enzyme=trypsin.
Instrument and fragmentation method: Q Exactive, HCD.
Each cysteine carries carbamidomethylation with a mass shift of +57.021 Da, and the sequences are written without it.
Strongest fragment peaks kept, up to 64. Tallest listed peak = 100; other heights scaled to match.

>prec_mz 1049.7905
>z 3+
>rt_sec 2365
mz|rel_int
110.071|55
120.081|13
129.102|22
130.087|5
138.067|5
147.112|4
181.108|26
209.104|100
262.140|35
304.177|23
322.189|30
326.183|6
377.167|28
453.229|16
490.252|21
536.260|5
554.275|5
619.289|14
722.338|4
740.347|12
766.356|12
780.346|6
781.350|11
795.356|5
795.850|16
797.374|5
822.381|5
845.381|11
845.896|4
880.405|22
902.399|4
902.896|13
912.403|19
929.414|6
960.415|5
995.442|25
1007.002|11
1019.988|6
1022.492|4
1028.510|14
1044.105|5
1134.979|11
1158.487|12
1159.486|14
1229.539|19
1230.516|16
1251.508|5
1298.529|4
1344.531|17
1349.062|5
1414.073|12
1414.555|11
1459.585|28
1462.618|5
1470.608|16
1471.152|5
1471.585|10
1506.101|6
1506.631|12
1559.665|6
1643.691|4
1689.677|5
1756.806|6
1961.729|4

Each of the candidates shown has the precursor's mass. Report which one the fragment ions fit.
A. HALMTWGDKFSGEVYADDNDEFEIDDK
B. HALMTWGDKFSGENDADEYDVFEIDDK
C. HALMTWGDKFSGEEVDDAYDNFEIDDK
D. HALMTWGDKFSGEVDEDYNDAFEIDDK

C

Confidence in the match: 99%
Fragment assignments: y1 = 147.112; y2 = 262.140; y3 = 377.167; y4 = 490.252; y5 = 619.289; y6 = 766.356; y7 = 880.405; y8 = 995.442; y9 = 1158.487; y10 = 1229.539; y12 = 1459.585; b2 = 209.104; b3 = 322.189; b4 = 453.229; b5 = 554.275; b6 = 740.347; b7 = 797.374; b8 = 912.403; b14^2 = 795.356; b16^2 = 902.399; y1-18 = 129.102; y1-17 = 130.087; b3-18 = 304.177; b5-18 = 536.260; b6-18 = 722.338; b9-18 = 1022.492; a2 = 181.108; p-17^3 = 1044.105; H immonium = 110.071; F immonium = 120.081; y9 13C = 1159.486